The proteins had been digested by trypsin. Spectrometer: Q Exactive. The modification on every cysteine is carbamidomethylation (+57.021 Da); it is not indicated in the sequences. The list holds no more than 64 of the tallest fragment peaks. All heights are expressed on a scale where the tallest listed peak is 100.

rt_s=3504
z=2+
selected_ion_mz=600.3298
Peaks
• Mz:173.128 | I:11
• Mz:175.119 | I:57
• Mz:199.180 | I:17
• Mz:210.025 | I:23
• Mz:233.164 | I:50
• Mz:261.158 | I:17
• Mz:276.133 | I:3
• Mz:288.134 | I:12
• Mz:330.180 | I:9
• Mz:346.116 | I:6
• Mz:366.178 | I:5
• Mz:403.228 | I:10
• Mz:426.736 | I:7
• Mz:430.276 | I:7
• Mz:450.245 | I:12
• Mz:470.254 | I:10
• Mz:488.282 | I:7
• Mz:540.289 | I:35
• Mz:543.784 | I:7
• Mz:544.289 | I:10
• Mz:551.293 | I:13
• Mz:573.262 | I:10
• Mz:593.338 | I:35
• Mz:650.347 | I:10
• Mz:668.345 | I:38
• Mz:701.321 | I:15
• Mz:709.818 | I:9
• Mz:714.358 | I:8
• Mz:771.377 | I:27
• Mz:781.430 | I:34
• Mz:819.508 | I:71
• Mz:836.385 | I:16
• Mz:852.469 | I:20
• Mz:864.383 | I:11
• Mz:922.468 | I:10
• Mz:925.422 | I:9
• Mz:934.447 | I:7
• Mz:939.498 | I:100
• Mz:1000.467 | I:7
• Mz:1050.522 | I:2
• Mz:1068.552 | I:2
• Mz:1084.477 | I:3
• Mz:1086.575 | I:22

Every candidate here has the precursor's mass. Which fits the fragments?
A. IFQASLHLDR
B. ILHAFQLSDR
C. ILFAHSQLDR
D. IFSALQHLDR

(D)

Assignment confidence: 99%
Interpreted peaks:
| m/z | ion |
|---|---|
| 175.119 | y1 |
| 403.228 | y3 |
| 540.289 | y4 |
| 668.345 | y5 |
| 781.430 | y6 |
| 852.469 | y7 |
| 426.736 | y7²⁺ |
| 939.498 | y8 |
| 470.254 | y8²⁺ |
| 1086.575 | y9 |
| 543.784 | y9²⁺ |
| 261.158 | b2 |
| 922.468 | y8-NH3 |
| 1068.552 | y9-H2O |
| 330.180 | b3-H2O |
| 233.164 | a2 |
| 366.178 | int. HLD |
Another precursor seems to contribute: ARSEEQYYGYTGAFR/3 at m/z 599.94, with y4 450.245, y5 551.293, b5 573.262, b6 701.321, y6 714.358, y7 771.377, b7 864.383